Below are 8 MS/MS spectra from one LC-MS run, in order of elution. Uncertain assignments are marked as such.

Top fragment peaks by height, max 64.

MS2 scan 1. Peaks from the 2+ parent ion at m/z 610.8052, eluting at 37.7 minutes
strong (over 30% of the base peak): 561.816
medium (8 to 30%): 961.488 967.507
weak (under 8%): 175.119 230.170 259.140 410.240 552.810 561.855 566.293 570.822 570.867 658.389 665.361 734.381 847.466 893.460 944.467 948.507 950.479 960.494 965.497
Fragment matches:
ion	m/z
y_1+	175.119
y_2-NH3+	259.140
p-H3PO4++	561.816
b_2+	566.293
y_6-H3PO4+	658.389
b_3+	665.361
b_4-H3PO4+	734.381
b_5-H3PO4+	847.466
b_6-H3PO4+	948.507
Call: [+304.2071]-C[+57.0215]TVS[+79.9663]LTR
Assignment confidence: very likely
Chemical formula: C41[13C]7H87N12[15N]2O18PS | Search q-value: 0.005 | Order taken from the database: C1-T2, S4-T6

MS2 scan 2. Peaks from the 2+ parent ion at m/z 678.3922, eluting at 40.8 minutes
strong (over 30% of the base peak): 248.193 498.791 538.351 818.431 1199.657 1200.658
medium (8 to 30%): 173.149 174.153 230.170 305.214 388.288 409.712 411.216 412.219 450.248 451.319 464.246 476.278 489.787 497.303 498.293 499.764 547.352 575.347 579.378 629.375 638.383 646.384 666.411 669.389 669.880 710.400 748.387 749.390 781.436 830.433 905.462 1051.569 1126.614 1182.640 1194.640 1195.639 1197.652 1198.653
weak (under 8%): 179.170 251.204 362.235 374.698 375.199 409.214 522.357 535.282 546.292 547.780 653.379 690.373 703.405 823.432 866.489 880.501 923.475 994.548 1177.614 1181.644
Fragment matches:
ion	m/z
cleaved tag	305.214
b_1+	362.235
y_1+	451.319
b_2+	476.278
y_2+	538.351
a_3+	547.352
b_3+	575.347
b_4+	646.384
y_3+	653.379
p-H2O++	669.389
p-NH3++	669.880
b_5+	703.405
y_4+	710.400
y_5+	781.436
b_6+	818.431
y_6+	880.501
b_7+	905.462
y_7+	994.548
Call: [+304.2071]-GNVAGDSK[+304.2071]
Assignment confidence: near certain
Chemical formula: C45[13C]14H100N12[15N]4O19 | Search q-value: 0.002 | Order taken from the database: none

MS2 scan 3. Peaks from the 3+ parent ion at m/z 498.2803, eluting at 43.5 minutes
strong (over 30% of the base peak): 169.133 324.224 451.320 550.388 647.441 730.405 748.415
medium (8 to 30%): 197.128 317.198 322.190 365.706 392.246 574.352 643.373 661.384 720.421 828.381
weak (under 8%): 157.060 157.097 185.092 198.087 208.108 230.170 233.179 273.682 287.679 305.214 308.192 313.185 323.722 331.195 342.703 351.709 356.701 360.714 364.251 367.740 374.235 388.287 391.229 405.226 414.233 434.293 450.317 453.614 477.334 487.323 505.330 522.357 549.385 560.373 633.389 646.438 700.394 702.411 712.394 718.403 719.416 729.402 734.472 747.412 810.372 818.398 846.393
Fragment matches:
ion	m/z
internal-SP-CO	157.097
internal-PV-CO	169.133
internal-SP	185.092
internal-PV	197.128
cleaved tag	305.214
y_3++	324.224
a_1+	364.251
y_4++	367.740
b_1+	392.246
y_1-NH3+	434.293
y_1+	451.320
a_2+	477.334
b_2-H2O+	487.323
b_2+	505.330
y_2+	550.388
b_3-H3PO4+	574.352
y_3+	647.441
b_4-H3PO4+	661.384
y_4+	734.472
b_5-H3PO4+	748.415
a_5+	818.398
b_5-H2O+	828.381
b_5+	846.393
Call: [+304.2071]-SLS[+79.9663]SSPVK[+304.2071]
Assignment confidence: very likely
Chemical formula: C50[13C]14H112N11[15N]4O22P | Order taken from the database: S3-S4

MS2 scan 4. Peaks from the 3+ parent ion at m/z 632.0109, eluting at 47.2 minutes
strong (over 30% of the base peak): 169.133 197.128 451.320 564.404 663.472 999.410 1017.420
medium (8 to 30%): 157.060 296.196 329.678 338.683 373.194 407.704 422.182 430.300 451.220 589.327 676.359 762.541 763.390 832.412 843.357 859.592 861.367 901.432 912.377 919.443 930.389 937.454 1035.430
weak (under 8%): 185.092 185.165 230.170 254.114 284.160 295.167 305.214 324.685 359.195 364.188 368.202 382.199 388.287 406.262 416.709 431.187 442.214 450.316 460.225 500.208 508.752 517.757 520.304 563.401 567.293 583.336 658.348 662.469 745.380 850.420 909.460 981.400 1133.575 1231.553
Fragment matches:
ion	m/z
internal-PV-CO	169.133
internal-SP	185.092
internal-PV	197.128
internal-SPV	284.160
internal-PVV	296.196
cleaved tag	305.214
b_1+	406.262
y_5++	430.300
y_1+	451.320
b_2+	520.304
y_2+	564.404
b_3-H3PO4+	589.327
y_3+	663.472
b_4-H3PO4+	676.359
y_4+	762.541
b_5-H3PO4+	763.390
b_5-H2O+	843.357
b_6-H3PO4+	850.420
y_5+	859.592
b_5+	861.367
b_6-H2O+	930.389
b_7-H3PO4+	937.454
b_7-H2O+	1017.420
b_7+	1035.430
b_9-H3PO4+	1133.575
b_9+	1231.553
Call: [+304.2071]-TNS[+79.9663]SSSSPVVLK[+304.2071]
Assignment confidence: very likely
Chemical formula: C66[13C]14H139N16[15N]4O29P | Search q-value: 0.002 | Order taken from the database: S3-S5

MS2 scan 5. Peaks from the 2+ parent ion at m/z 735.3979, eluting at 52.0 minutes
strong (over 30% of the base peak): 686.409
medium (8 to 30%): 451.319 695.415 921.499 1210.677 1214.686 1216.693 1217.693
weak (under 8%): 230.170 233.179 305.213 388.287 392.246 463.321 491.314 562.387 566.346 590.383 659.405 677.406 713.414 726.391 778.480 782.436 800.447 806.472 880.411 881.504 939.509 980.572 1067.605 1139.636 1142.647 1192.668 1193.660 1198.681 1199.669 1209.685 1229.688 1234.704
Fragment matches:
ion	m/z
cleaved tag	305.213
b_1+	392.246
y_1+	451.319
a_2+	463.321
b_2+	491.314
a_3+	562.387
y_2+	566.346
b_3+	590.383
b_4-H3PO4+	659.405
p-H3PO4++	686.409
y_3+	713.414
p-H2O++	726.391
y_4-H3PO4+	782.436
b_5-H3PO4+	806.472
y_4+	880.411
y_5-H3PO4+	881.504
b_6-H3PO4+	921.499
y_6-H3PO4+	980.572
Call: [+304.2071]-SVVS[+79.9663]FDK[+304.2071]
Assignment confidence: near certain
Chemical formula: C51[13C]14H107N10[15N]4O21P | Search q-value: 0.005 | Order taken from the database: none

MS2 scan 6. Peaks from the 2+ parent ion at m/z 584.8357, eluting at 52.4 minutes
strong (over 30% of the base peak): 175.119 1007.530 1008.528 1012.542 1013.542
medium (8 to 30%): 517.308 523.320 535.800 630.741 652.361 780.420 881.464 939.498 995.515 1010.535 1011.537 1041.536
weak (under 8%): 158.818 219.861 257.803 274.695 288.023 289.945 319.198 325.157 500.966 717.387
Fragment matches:
ion	m/z
y_1+	175.119
y_4+	517.308
b_2+	523.320
b_3+	652.361
y_6+	717.387
b_4+	780.420
b_5+	881.464
Call: [+304.2071]-FAEQTLR
Assignment confidence: very likely
Chemical formula: C46[13C]7H86N12[15N]2O15 | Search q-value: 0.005 | Order taken from the database: none

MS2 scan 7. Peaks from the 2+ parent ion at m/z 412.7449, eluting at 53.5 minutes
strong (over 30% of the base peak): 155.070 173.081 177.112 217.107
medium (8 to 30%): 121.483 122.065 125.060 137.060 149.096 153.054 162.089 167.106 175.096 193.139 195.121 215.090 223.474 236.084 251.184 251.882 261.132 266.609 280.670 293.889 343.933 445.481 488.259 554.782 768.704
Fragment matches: -
Call: no peptide assigned

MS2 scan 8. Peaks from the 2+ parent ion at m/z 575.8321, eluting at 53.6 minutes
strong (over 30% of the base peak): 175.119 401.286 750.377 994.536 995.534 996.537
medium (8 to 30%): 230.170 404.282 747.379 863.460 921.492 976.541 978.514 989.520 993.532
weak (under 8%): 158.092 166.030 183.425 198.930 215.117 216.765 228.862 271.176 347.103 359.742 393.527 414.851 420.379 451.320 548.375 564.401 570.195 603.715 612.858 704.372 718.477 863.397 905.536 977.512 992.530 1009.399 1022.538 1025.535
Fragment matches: -
Call: unidentified

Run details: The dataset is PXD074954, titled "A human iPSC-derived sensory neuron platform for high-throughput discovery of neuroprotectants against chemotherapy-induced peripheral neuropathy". This one is from Homo sapiens. Experimental condition: run type: fraction series; extract: Fe-NTA phosphopeptide enrichment; fraction: 3. Digestion enzyme: trypsin. Fragmentation: HCD; instrument: Orbitrap Ascend.